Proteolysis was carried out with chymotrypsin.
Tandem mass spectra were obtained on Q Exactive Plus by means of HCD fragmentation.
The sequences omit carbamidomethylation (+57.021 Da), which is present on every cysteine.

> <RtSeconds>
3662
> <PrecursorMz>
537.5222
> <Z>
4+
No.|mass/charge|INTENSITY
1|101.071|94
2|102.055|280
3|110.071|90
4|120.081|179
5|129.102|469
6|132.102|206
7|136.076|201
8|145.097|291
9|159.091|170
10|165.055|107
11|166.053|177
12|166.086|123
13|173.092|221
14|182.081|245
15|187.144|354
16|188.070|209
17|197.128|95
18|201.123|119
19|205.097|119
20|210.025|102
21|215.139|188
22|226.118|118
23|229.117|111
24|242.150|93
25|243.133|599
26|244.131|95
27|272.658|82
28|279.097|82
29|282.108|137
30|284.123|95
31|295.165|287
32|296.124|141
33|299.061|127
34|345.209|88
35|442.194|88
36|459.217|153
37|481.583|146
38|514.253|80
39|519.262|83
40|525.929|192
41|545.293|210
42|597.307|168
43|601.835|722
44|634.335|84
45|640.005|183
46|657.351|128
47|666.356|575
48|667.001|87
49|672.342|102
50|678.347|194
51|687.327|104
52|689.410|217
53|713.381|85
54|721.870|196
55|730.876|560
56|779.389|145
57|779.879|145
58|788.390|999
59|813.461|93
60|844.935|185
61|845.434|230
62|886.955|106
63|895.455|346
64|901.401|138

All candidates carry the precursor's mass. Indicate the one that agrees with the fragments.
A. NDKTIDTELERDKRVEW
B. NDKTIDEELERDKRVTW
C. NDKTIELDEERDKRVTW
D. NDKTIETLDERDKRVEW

NDKTIDEELERDKRVTW, option B. Compare the matched b and y ions: 12 for A, 16 for B, 12 for C and 10 for D.

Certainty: 99%
Ions assigned: 102.055: Imm-E; 159.091: Imm-W; 187.144: TI-CO internal; 197.128: TI-H2O internal; 201.123: VT internal; 205.097: y1; 215.139: TI internal; 229.117: ID internal; 243.133: EL internal; 244.131: DK internal; 345.209: y5 2+; 442.194: b4-NH3; 459.217: b4; 525.929: y12 3+; 545.293: y8 2+; 597.307: y14 3+; 601.835: y9 2+; 640.005: y15 3+; 657.351: y10-H2O 2+; 666.356: y10 2+; 678.347: y16 3+; 687.327: b6; 689.410: y5; 721.870: y11-H2O 2+; 730.876: y11 2+; 779.389: y12-H2O 2+; 779.879: y12-NH3 2+; 788.390: y12 2+; 844.935: y13 2+; 845.434: y13 2+ 13C; 895.455: y14 2+